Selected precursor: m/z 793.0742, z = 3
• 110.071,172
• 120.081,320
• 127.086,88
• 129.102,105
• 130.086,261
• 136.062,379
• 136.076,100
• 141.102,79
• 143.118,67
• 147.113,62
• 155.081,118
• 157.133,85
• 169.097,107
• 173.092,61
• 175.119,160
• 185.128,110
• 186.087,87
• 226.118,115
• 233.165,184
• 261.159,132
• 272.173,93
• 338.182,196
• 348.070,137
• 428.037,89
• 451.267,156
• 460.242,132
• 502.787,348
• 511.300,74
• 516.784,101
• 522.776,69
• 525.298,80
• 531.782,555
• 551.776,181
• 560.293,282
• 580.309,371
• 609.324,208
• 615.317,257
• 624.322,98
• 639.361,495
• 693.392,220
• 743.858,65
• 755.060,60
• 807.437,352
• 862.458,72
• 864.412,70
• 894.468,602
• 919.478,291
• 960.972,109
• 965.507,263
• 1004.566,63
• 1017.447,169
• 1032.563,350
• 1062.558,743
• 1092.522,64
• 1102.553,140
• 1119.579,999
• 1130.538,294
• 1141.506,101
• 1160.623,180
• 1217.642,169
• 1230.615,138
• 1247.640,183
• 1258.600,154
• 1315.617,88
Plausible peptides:
* FLLHQPS(ph)GGIQGPASNIEIYR: good
Elemental formula: C104H162N29O33P
Mass error: +16.0 ppm
Share of listed intensity explained: 81%
Bonds covered: 15 of 20
Source protein: ATP-dependent Clp protease proteolytic subunit 2 (clpP2, Q9HYR9)
Protein's organism: Pseudomonas aeruginosa
Order not shown by the fragments: F1-L2, L3-H4, P6-G9
Interpreted peaks: 110.071 immonium H, 120.081 immonium F, 127.086 internal GP-CO, 136.076 immonium Y, 141.102 internal PA-CO, 155.081 internal GP, 169.097 internal PA, 175.119 y1, 186.087 internal QG, 226.118 internal QP, 233.165 a2, 261.159 b2, 338.182 y2, 451.267 y3, 460.242 b9-H3PO4^2, 511.300 b4, 516.784 b10-H3PO4^2, 522.776 y9-H2O^2, 531.782 y9^2, 551.776 y10-NH3^2, 560.293 y10^2, 580.309 y4, 609.324 b12-H3PO4^2, 615.317 y11-H2O^2, 624.322 y11^2, 639.361 b5, 693.392 y5, 807.437 y6, 862.458 b8-H3PO4, 894.468 y7, 919.478 b9-H3PO4, 965.507 y8, 1017.447 b9, 1032.563 b10-H3PO4, 1062.558 y9, 1102.553 y10-NH3, 1119.579 y10, 1130.538 b10, 1160.623 b11-H3PO4, 1217.642 b12-H3PO4, 1230.615 y11-NH3, 1247.640 y11, 1258.600 b11, 1315.617 b12

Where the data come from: organism=Pseudomonas aeruginosa PAO1. Recorded for this sample: strain: PAO1; genotype: overexpression of pfkA-pfkB-pfpC (KKP) from pHERD20T; treatment: L-arabinose induction; medium: LB with ampicillin. Enzymatic digestion was performed using trypsin. Fragmentation: HCD; instrument: Q Exactive HF.